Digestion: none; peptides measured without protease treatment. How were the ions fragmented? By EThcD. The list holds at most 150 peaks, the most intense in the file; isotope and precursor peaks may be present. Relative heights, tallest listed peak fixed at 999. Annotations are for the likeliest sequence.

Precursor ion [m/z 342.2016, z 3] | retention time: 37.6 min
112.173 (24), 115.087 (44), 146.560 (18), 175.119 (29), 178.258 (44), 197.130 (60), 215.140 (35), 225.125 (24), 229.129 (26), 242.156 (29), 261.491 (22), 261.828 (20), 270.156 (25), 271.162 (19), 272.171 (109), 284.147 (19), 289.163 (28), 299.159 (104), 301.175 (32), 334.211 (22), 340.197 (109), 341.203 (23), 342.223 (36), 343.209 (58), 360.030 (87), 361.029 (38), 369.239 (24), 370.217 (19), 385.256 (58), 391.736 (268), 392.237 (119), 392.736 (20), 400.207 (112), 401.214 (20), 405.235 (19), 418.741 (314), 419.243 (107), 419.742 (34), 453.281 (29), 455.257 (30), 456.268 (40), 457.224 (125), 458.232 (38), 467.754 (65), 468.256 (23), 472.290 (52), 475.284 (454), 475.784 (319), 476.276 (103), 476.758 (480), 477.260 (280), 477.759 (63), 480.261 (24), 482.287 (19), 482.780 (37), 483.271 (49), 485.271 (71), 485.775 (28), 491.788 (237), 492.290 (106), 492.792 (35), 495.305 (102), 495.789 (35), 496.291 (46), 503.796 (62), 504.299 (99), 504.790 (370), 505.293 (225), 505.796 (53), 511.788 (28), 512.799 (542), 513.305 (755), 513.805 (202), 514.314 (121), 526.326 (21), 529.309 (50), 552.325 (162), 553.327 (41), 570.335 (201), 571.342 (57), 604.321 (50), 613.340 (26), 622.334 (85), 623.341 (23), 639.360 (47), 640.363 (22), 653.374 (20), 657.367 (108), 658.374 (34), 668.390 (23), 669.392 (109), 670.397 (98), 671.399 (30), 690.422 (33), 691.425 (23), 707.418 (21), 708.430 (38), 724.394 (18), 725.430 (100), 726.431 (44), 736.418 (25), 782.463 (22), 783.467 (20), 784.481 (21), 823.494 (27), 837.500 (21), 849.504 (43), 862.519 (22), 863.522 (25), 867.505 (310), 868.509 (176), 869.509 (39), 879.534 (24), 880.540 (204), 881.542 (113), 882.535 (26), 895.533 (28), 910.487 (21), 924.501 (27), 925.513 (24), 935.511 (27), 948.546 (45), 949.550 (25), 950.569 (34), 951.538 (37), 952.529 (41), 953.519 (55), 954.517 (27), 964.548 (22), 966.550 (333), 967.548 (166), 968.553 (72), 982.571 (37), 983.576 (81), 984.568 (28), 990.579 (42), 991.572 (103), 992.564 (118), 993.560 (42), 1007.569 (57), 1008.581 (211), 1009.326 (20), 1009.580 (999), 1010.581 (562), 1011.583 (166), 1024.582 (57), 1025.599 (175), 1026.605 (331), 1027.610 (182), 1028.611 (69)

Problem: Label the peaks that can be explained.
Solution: 175.12 -> y1; 272.17 -> y2; 385.26 -> y3; 472.29 -> y4; 529.31 -> y5; 782.46 -> y7; 391.74 -> y7²⁺; 261.49 -> y7³⁺; 369.24 -> z3; 456.27 -> z4; 669.39 -> z6; 879.53 -> z8; 570.34 -> c5; 657.37 -> c6; 867.51 -> c8; 455.26 -> y4-NH3; 668.39 -> y6-NH3; 670.40 -> z6+H; 880.54 -> z8+H; 225.13 -> b2-H2O; 622.33 -> b6-H2O; 215.14 -> a2; 512.80 -> precursor²⁺; 261.83 -> y7³⁺ M+1; 392.24 -> y7²⁺ M+1; 392.74 -> y7²⁺ M+2; 571.34 -> c5 M+1; 623.34 -> b6-H2O M+1; 658.37 -> c6 M+1; 671.40 -> z6+H M+1; 783.47 -> y7 M+1; 868.51 -> c8 M+1; 869.51 -> c8 M+2; 881.54 -> z8+H M+1

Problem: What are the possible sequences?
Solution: ELPRGSIPR (99%)